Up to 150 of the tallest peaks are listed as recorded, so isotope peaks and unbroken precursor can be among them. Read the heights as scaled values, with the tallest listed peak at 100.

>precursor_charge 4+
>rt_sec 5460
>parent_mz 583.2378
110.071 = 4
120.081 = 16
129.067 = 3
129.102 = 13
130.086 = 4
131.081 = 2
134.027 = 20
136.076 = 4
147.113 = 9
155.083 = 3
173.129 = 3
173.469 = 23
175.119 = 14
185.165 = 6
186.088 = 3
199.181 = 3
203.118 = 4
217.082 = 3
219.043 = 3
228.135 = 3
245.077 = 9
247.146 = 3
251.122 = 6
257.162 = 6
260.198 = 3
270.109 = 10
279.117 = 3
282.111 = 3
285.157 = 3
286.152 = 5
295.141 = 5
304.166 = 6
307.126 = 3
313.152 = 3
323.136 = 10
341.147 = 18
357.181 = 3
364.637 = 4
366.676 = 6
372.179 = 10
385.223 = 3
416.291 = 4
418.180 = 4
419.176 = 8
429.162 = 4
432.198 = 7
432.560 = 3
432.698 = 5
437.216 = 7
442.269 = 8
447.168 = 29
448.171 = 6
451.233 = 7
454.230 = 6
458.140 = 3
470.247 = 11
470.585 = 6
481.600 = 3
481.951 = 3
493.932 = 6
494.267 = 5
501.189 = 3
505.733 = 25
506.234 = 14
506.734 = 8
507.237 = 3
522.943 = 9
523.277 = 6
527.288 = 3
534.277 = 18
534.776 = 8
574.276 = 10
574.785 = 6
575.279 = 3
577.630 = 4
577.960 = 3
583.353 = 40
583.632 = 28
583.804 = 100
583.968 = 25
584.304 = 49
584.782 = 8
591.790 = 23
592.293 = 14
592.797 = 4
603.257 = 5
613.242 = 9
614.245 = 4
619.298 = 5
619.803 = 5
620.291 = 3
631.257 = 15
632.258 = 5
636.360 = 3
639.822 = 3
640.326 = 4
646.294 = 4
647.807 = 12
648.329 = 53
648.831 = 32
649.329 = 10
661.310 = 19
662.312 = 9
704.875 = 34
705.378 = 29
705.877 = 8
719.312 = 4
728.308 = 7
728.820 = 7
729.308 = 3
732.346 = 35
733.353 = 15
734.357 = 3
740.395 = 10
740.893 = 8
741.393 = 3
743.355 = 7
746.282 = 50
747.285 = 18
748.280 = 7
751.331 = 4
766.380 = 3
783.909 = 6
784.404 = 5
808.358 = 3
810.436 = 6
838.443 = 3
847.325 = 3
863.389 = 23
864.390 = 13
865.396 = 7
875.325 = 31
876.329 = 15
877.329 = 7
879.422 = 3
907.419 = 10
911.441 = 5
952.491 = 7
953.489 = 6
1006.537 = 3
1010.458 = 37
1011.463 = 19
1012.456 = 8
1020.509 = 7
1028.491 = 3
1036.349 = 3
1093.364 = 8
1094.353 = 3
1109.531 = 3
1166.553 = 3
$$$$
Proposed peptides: {"REC[+58.0055]PSDEC[+58.0055]GAGVFMASHFDR": 0.99}
PTMs: carboxymethylation on C3 and carboxymethylation on C8 | Formula: C95H140N28O35S3 | Calculated mass: 2328.9198 Da | Mass error: +1.0 ppm | From protein: Ubiquitin-ribosomal protein eS31 fusion protein (RPS27A, P62979) | Residues: 119-138 | Taxon: Homo sapiens | Precursor neutral mass: 2328.922 Da | Order taken from the database: R1-E2, P4-S5, F18-D19
Peak labels: 175.12 -> y1, 437.22 -> y3, 574.28 -> y4, 661.31 -> y5, 732.35 -> y6, 366.68 -> y6^2, 863.39 -> y7, 432.20 -> y7^2, 1010.46 -> y8, 505.73 -> y8^2, 1109.53 -> y9, 1166.55 -> y10, 619.30 -> y11^2, 647.81 -> y12^2, 728.31 -> y13^2, 286.15 -> b2, 447.17 -> b3, 631.26 -> b5, 746.28 -> b6, 875.33 -> b7, 1036.35 -> b8, 1093.36 -> b9, 719.31 -> y13-H2O^2, 429.16 -> b3-H2O, 613.24 -> b5-H2O, 307.13 -> b5-H2O^2, 364.64 -> b6-H2O^2, 419.18 -> a3, 603.26 -> a5, 847.33 -> a7, 129.07 -> internal GA, 186.09 -> internal GAG, 217.08 -> internal DE-CO, 219.04 -> internal C[+58.0055]G, 228.14 -> internal AGV, 245.08 -> internal DE, 247.15 -> internal VF, 251.12 -> internal FM-CO, 279.12 -> internal FM, 285.16 -> internal GAGV, 304.17 -> internal GVF, 110.07 -> Imm-H, 120.08 -> Imm-F, 432.70 -> y7^2 iso1, 448.17 -> b3 iso1, 506.23 -> y8^2 iso1, 506.73 -> y8^2 iso2, 507.24 -> y8^2 iso3, 575.28 -> y4 iso1, 614.25 -> b5-H2O iso1, 619.80 -> y11^2 iso1, 632.26 -> b5 iso1, 662.31 -> y5 iso1, 733.35 -> y6 iso1, 734.36 -> y6 iso2, 747.29 -> b6 iso1, 864.39 -> y7 iso1, 865.40 -> y7 iso2, 876.33 -> b7 iso1, 877.33 -> b7 iso2, 1011.46 -> y8 iso1

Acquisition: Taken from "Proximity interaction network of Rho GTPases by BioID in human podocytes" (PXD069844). The sample is from Homo sapiens. Conditions of this sample: material: immortalized podocytes, streptavidin pulldown; treatment: BioID bait Rac1; genotype: nucleotide-free mutant. enzyme=trypsin. Data were collected on Orbitrap Fusion.